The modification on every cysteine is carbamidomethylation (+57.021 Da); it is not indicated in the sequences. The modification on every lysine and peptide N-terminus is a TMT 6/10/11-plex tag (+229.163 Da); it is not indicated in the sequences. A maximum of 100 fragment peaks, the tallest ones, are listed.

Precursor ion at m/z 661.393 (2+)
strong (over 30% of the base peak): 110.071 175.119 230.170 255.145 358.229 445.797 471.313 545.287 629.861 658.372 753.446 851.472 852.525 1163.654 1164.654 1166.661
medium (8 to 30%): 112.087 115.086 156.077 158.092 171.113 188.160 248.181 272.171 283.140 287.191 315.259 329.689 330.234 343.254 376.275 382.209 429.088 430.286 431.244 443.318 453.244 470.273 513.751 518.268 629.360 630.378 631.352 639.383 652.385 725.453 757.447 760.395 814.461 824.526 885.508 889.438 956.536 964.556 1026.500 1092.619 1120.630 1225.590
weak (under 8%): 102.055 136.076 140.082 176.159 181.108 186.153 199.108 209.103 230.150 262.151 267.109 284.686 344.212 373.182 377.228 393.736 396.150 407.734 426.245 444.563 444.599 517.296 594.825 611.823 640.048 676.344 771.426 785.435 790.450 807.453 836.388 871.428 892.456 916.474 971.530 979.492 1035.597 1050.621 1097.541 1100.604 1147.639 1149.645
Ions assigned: [(230.170, "intact tag"), (471.313, "b3"), (255.145, "y2-NH3"), (851.472, "y8"), (358.229, "b2"), (753.446, "b6"), (175.119, "y1"), (852.525, "b7"), (470.273, "y4"), (443.318, "a3"), (330.234, "a2"), (287.191, "b1"), (283.140, "int PAN"), (272.171, "y2"), (158.092, "y1-NH3"), (382.209, "int PANV"), (453.244, "y4-NH3"), (964.556, "y9"), (112.087, "imm(R-NH3)"), (652.385, "parent-H2O²⁺"), (725.453, "a6"), (1035.597, "y10"), (426.245, "y8²⁺"), (1050.621, "b9")]
Peptide: GALPANVPTPR
Assignment confidence: 0.99
Modifications: only the fixed ones | Elemental formula: C56[13C]4H101N16[15N]O16 | Theoretical neutral mass: 1320.7717 Da | Matched intensity: 40%

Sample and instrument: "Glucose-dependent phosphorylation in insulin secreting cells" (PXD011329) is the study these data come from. The material is from Rattus norvegicus. Enzymatic digestion was performed using trypsin. Data were collected on LTQ Orbitrap Elite.